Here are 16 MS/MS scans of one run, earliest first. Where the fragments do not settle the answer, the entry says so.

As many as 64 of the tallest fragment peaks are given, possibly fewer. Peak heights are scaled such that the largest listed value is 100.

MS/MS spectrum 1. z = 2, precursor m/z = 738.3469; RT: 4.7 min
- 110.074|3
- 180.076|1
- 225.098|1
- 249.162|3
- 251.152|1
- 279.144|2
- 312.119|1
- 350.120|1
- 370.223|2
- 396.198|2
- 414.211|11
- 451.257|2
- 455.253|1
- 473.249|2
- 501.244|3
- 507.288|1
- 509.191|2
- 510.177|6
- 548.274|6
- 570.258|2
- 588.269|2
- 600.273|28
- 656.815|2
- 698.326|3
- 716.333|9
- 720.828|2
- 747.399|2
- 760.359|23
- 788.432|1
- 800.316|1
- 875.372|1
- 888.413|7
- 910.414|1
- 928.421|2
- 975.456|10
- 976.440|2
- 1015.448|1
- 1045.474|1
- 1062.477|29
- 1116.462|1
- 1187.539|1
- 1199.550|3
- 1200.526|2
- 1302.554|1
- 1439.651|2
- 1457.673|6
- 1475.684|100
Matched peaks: 548.27: y5 | 760.36: y7 +PD | 888.41: y8 +Q | 975.46: y9 +S | 1062.48: y10 +S | 1199.55: y11 +H | 600.27: y11++ | 656.82: y12++ +I | 414.21: b3 +YIH | 501.24: b4 +S | 588.27: b5 +S | 716.33: b6 +Q | 928.42: b8 +PD | 1015.45: b9 +S | 1187.54: b11 +TA | 1045.47: y10-NH3 | 396.20: b3-H2O | 570.26: b5-H2O | 698.33: b6-H2O | 910.41: b8-H2O | 249.16: a2 | 473.25: a4 | 1475.68: precursor | 225.10: int(HS) | 251.15: int(IH) | 110.07: immonium H
Putative peptide: YIHSSQPDSTANR - 99%
Error: -0.6 ppm | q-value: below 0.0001

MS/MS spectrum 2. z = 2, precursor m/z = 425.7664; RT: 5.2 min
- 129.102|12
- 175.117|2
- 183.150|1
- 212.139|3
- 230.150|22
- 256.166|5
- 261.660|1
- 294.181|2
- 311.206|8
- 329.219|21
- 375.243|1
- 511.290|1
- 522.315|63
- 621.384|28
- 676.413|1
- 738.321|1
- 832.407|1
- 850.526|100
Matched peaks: 175.12: y1 +R | 522.32: y4 +PHI | 261.66: y4++ | 621.38: y5 +V | 375.24: y6++ +K | 230.15: b2 +TK | 329.22: b3 +V | 676.41: b6 +PHI | 212.14: b2-H2O | 311.21: b3-H2O | 850.53: precursor
Putative peptide: TKVPHIR - 98%
Error: -0.3 ppm | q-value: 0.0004

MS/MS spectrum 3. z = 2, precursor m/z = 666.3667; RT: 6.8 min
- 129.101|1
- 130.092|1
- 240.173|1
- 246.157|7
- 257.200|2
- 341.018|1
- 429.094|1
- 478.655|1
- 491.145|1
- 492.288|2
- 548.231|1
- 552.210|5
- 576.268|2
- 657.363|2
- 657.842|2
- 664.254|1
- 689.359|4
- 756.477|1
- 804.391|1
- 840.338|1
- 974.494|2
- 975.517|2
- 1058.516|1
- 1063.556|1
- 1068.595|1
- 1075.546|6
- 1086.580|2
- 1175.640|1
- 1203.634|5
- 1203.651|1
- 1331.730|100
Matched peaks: 246.16: y2 +AR | 576.27: y5 +TND | 689.36: y6 +I | 804.39: y7 +D | 974.49: y9 +GL | 1075.55: y10 +T | 1203.63: y11 +K | 257.20: b2 +KK | 1086.58: b10 | 1058.52: y10-NH3 | 240.17: b2-NH3 | 657.36: precursor-H2O++ | 1331.73: precursor
Putative peptide: KKTGLDITNDAR - 99%
Error: -1.2 ppm | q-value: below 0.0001

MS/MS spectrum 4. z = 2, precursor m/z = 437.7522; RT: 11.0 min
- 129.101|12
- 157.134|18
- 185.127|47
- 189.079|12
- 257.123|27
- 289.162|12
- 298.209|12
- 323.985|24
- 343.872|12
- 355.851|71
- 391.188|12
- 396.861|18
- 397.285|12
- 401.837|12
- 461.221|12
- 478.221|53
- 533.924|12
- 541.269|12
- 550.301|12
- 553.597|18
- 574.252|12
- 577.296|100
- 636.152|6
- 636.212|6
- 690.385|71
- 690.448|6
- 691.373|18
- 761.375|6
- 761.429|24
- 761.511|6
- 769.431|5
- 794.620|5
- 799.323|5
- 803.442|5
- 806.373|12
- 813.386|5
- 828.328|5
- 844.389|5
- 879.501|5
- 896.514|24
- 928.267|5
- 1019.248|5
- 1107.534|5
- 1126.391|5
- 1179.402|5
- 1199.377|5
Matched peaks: 391.19: y3 +TDR | 478.22: y4 +S | 577.30: y5 +V | 690.39: y6 +I | 761.43: y7 +A | 185.13: b2 +IA | 298.21: b3 +I | 397.29: b4 +V | 157.13: a2
Putative peptide: IAIVSTDR - 98%
Error: -2.4 ppm | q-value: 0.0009

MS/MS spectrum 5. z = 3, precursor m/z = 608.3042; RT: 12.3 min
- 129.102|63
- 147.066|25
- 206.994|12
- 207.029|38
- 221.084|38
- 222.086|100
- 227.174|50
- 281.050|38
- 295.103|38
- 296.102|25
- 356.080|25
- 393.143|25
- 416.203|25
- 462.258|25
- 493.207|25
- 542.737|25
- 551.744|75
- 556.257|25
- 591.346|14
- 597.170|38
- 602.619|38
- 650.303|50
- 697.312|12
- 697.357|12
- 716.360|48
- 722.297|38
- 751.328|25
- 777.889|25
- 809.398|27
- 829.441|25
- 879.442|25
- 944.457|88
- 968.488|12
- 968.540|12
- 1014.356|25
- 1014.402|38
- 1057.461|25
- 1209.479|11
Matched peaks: 650.30: y5 | 751.33: y6 +T | 879.44: y7 +K | 716.36: b6 | 829.44: b7 +I | 944.46: b8 +D | 602.62: precursor-NH3+++
Putative peptide: RSEITEIDKTC[Carbamidomethyl]DSIR - 90%
Error: +0.9 ppm | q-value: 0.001

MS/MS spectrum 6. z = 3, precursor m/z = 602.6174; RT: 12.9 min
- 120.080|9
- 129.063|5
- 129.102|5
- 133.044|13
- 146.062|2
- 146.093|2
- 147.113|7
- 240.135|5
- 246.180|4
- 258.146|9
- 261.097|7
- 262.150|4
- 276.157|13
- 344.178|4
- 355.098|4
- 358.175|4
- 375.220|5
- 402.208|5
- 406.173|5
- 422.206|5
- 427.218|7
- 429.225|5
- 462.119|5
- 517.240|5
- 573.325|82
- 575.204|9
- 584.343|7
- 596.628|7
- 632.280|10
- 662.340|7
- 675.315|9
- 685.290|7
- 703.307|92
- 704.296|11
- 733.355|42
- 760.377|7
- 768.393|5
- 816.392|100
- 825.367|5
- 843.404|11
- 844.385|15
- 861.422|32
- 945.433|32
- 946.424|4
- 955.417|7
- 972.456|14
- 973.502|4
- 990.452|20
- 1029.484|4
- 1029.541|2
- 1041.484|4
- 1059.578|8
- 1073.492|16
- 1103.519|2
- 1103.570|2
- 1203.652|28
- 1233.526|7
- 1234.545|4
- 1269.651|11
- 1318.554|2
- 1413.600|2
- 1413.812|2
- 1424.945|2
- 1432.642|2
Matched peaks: 147.11: y1 +K | 276.16: y2 +E | 375.22: y3 +V | 573.33: y5 +PT | 733.36: y6 +C[Carbamidomethyl] | 861.42: y7 +Q | 990.45: y8 +E | 517.24: b4 | 632.28: b5 +D | 703.31: b6 +A | 816.39: b7 +L | 945.43: b8 +E | 1073.49: b9 +Q | 1233.53: b10 +C[Carbamidomethyl] | 129.10: y1-H2O | 258.15: y2-H2O | 358.18: y6-H2O++ | 843.40: y7-H2O | 844.39: y7-NH3 | 422.21: y7-H2O++ | 972.46: y8-H2O | 685.29: b6-H2O | 1413.60: b12-H2O | 675.32: a6 | 427.22: int(PTVE) | 133.04: immonium C(cam)
Putative peptide: KLC[Carbamidomethyl]DDALEQC[Carbamidomethyl]PTVEK - 99%
Error: -1.8 ppm | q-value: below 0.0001

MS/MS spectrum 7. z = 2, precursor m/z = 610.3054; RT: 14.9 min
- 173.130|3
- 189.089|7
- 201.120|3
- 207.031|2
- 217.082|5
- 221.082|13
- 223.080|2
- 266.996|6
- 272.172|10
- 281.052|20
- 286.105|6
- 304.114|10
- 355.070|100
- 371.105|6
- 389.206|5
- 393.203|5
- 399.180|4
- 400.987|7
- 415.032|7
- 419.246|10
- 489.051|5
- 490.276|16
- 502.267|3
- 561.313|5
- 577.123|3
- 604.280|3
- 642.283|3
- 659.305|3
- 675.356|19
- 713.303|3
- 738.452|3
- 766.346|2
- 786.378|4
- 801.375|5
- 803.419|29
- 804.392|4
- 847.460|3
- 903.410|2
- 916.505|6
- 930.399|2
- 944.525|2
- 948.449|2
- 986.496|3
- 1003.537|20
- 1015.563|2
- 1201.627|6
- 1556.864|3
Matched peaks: 272.17: y2 +PR | 419.25: y3 +F | 490.28: y4 +A | 561.31: y5 +A | 675.36: y6 +N | 803.42: y7 +Q | 916.51: y8 +I | 1003.54: y9 +S | 502.27: y9++ | 217.08: b2 +SE | 304.11: b3 +S | 659.31: b6 +IQN | 801.38: b8 +AA | 948.45: b9 +F | 786.38: y7-NH3 | 986.50: y9-NH3 | 286.11: b3-H2O | 399.18: b4-H2O | 642.28: b6-NH3 | 713.30: b7-NH3 | 189.09: a2
Putative peptide: SESIQNAAFPR - 99%
Error: -2.5 ppm | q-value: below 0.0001

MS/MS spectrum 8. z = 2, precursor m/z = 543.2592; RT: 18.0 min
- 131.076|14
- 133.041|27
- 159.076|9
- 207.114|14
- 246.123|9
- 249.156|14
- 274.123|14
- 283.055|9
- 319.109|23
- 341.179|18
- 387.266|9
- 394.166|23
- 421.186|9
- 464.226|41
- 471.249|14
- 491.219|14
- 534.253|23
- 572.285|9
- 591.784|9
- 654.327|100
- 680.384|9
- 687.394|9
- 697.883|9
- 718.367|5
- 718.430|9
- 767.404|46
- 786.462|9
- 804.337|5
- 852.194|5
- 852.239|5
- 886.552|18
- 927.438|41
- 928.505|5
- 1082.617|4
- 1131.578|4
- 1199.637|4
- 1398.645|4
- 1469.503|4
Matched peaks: 654.33: y5 | 767.40: y6 +I | 927.44: y7 +C[Carbamidomethyl] | 464.23: y7++ | 159.08: b2 +SA | 319.11: b3 +C[Carbamidomethyl] | 534.25: precursor-H2O++ | 274.12: int(C[Carbamidomethyl]I) | 421.19: int(C[Carbamidomethyl]IF) | 133.04: immonium C(cam)
Putative peptide: SAC[Carbamidomethyl]IFLC[Carbamidomethyl]SK - 90%
Error: -0.6 ppm | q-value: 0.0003

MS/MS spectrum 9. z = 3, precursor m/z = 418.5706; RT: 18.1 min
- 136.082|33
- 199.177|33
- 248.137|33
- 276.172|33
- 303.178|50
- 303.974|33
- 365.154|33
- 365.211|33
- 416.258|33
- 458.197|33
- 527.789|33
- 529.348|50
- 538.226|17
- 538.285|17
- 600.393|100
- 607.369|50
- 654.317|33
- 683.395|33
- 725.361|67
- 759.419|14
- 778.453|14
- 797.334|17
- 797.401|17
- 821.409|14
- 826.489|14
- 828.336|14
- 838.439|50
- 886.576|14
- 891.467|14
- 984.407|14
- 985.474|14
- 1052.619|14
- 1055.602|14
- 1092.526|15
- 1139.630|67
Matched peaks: 303.18: y3 +GAR | 416.26: y4 +L | 529.35: y5 +I | 600.39: y6 +A | 458.20: b5 | 654.32: b7 +PV | 725.36: b8 +A | 838.44: b9 +I | 538.23: b6-NH3 | 821.41: b9-NH3
Putative peptide: TGNNAPVAILGAR - 90%
Error: +0.9 ppm | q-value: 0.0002

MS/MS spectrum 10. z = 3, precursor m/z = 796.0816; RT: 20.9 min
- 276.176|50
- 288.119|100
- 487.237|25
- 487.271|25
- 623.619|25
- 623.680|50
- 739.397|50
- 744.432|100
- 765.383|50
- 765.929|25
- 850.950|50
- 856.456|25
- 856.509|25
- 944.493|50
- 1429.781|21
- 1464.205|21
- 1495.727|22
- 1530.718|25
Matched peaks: 744.43: y7 | 850.95: y16++ | 288.12: b3 +TGE | 856.46: b9 | 765.38: b15++
Putative peptide: TGEVLADGIEKTEDAIPSKGEVK - 60% or other - 40%

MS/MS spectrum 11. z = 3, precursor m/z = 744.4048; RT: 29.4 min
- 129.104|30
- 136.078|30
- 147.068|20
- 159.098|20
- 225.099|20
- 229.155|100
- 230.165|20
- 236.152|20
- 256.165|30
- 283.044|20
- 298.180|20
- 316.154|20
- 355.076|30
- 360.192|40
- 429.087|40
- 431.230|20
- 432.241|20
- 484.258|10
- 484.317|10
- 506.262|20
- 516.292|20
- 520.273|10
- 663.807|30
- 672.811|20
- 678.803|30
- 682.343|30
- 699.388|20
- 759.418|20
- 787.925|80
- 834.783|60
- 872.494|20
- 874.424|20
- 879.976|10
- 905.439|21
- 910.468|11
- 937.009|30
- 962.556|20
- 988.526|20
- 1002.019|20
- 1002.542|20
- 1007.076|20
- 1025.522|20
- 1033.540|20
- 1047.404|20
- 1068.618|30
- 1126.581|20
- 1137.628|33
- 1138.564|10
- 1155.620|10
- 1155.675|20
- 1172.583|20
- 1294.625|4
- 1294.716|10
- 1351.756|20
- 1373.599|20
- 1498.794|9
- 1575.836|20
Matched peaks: 229.16: y2 +PL | 360.19: y3 +M | 225.10: b2 +SH | 506.26: b5 +PAI | 787.93: b16++ | 879.98: b18++ +PS | 1002.02: b20++ +IM
Putative peptide: SHPAINPHGITPVGPVPSIMPL - 90%
Error: -0.3 ppm | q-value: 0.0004

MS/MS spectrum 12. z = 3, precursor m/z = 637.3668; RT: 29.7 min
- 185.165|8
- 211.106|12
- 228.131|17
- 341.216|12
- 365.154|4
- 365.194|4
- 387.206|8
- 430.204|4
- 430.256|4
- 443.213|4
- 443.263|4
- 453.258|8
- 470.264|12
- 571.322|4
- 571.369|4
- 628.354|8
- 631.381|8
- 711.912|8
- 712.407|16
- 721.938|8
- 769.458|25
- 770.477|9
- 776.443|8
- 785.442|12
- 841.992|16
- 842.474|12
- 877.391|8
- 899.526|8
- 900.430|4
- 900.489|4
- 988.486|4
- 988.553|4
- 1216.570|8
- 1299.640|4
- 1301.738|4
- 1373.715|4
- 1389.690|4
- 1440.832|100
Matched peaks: 769.46: y7 | 1440.83: y13 | 785.44: y14++ +E | 841.99: y15++ +L | 228.13: b2 +LN | 341.22: b3 +L | 470.26: b4 +E | 571.32: b10++ | 776.44: b14++ | 711.91: y13-H2O++ | 712.41: y13-NH3++ | 211.11: b2-NH3 | 365.19: int(NLH)
Putative peptide: LNLEPPNLHLPTIVPSR - 90%
Error: +0.0 ppm | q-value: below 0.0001

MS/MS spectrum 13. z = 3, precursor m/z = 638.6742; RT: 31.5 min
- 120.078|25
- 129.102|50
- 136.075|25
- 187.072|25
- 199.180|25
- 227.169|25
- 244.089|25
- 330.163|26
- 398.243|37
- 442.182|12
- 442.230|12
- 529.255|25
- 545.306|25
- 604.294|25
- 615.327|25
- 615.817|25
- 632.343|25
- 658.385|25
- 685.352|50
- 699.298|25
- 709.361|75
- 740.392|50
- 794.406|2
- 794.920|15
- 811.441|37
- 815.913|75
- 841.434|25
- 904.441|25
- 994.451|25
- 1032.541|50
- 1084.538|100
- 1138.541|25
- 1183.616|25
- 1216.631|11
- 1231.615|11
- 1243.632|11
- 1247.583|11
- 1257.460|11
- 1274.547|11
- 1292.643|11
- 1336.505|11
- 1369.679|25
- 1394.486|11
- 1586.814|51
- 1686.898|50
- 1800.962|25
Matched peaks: 740.39: y6 | 811.44: y7 +A | 1084.54: y10 +SDA | 1183.62: y11 +V | 685.35: y13++ +SV | 815.91: y15++ +NF | 398.24: b4 | 545.31: b5 +F | 632.34: b6 +S | 1032.54: b10 | 794.41: y7-NH3 | 1243.63: b13-H2O | 120.08: immonium F
Putative peptide: LGLNFSVVSDAASLDLHR - 99%
Error: +0.0 ppm | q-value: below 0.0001

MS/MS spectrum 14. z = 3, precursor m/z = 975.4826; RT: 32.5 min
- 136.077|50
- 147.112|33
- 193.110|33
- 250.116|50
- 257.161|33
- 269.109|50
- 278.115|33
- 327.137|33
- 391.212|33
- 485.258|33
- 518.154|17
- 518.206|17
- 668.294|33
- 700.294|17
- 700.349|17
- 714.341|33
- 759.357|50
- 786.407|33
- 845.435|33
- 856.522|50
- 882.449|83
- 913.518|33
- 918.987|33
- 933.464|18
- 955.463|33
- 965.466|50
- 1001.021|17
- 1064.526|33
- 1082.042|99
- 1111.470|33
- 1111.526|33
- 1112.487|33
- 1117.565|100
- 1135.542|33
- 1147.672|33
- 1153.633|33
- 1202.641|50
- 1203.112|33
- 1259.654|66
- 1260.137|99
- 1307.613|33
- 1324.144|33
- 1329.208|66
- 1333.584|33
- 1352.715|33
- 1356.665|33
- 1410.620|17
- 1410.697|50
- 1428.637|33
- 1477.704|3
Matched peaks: 882.45: y7 | 1111.53: y9 +ND | 1352.72: y11 +LK | 918.99: y16++ | 1082.04: y18++ +YY | 1117.57: y19++ +A | 1202.64: y21++ +GI | 1259.65: y22++ +N | 1324.14: y23++ +E | 278.12: b2 +NY | 955.46: b17-H2O++ | 250.12: a2 | 136.08: immonium Y
Putative peptide: NYENGIAYYTAALQLKNDPVFYSNR - 90%
Error: +4.1 ppm | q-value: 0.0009

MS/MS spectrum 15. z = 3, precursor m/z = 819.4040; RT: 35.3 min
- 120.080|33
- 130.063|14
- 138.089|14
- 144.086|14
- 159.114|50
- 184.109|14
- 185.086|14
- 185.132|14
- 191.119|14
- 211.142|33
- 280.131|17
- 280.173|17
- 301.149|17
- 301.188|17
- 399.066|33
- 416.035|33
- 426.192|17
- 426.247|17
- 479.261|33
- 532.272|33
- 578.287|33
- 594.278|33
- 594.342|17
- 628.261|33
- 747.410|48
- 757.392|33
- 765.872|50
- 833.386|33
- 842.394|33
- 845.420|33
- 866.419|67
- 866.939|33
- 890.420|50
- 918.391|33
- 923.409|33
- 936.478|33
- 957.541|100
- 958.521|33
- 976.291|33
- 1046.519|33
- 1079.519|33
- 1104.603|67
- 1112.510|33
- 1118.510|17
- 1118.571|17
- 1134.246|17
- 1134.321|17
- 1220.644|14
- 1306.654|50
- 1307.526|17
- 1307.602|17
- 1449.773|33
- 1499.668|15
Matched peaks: 747.41: y7 | 957.54: y9 +PI | 1104.60: y10 +F | 1306.65: y12 +SD | 866.42: y17++ | 578.29: b5 | 1079.52: b10 | 1499.67: b14 | 159.11: a2 | 120.08: immonium F
Putative peptide: SVDIYFPADAASDFPISLQASNK - 90%
Error: -0.2 ppm | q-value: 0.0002

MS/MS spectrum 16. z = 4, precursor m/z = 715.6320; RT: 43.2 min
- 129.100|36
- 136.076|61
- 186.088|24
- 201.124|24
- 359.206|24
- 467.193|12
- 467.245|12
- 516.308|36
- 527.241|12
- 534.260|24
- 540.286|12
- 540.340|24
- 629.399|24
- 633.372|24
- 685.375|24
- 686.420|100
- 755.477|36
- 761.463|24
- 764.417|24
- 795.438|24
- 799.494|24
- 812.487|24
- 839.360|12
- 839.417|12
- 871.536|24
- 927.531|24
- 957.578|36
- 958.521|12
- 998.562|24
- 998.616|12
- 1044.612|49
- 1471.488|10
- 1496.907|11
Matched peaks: 516.31: y4 | 629.40: y5 +I | 686.42: y6 +G | 799.49: y7 +L | 957.58: y9 +SA | 1044.61: y10 +S | 685.38: b7 | 795.44: b8-H2O | 201.12: int(SL) | 136.08: immonium Y
Putative peptide: ALATSLQQLAEDSPLNYSSALGIDLIR - 90%
Error: -1.3 ppm | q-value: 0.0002

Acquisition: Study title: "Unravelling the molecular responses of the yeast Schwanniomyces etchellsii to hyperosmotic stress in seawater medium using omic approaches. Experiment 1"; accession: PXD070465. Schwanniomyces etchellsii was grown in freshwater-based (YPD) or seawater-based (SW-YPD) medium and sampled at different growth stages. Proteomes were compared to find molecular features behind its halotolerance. Conditions of this sample: organism: Schwanniomyces etchellsii; strain: CECT 11406; material: yeast cells. The protein sample was treated with trypsin for digestion. Instrument | TripleTOF 6600+.